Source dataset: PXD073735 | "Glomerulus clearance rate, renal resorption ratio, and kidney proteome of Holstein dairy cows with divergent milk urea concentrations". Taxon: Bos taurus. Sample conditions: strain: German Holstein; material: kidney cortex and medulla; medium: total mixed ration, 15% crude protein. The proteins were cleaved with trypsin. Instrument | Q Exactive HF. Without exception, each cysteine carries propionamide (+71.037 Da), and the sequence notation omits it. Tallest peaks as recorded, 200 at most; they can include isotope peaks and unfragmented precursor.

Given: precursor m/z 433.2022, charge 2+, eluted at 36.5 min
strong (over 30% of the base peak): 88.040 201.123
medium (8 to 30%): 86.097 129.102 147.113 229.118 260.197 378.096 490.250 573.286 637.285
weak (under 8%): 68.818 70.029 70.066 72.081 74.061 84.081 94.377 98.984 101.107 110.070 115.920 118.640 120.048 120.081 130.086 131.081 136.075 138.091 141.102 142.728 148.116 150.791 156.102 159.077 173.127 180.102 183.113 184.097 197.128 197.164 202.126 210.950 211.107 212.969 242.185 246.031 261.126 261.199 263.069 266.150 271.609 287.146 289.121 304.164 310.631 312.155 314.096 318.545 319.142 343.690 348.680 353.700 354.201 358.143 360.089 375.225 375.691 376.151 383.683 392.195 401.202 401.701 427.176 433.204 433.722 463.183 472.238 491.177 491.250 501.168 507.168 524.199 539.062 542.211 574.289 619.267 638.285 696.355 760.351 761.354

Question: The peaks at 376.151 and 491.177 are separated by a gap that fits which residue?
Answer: The distance between the peaks is 115.026, which fits the residue mass of aspartate (D), 115.027.

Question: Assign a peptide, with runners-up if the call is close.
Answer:
1. DLM[Oxidation]DDLK [0.99]

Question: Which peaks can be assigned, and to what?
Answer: 147.11 = y1 | 260.20 = y2 | 375.23 = y3 | 490.25 = y4 | 637.29 = y5 | 319.14 = y5++ | 375.69 = y6++ | 229.12 = b2 | 376.15 = b3 | 491.18 = b4 | 129.10 = y1-H2O | 130.09 = y1-NH3 | 242.19 = y2-H2O | 472.24 = y4-H2O | 573.29 = y5-CH4SO | 619.27 = y5-H2O | 287.15 = y5-CH4SO++ | 310.63 = y5-NH3++ | 343.69 = y6-CH4SO++ | 211.11 = b2-H2O | 312.16 = b3-CH4SO | 358.14 = b3-H2O | 542.21 = b5-CH4SO | 88.04 = a1 | 201.12 = a2 | 463.18 = a4 | 401.20 = prec-CH4SO++ | 433.20 = prec++ | 261.13 = int. LM[Oxidation] | 263.07 = int. M[Oxidation]D | 378.10 = int. M[Oxidation]DD | 84.08 = immonium K-NH3 | 86.10 = immonium L/I | 101.11 = immonium K | 148.12 = y1 isotope | 202.13 = a2 isotope | 261.20 = y2 isotope | 401.70 = prec-CH4SO++ isotope | 491.25 = y4 isotope | 574.29 = y5-CH4SO isotope | 638.29 = y5 isotope

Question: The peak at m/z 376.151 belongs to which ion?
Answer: m/z 376.151 represents b3, namely the first 3 residues (DLM), charge 1+.

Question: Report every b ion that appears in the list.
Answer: b2, b3 and b4.

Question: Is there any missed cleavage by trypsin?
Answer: There are none.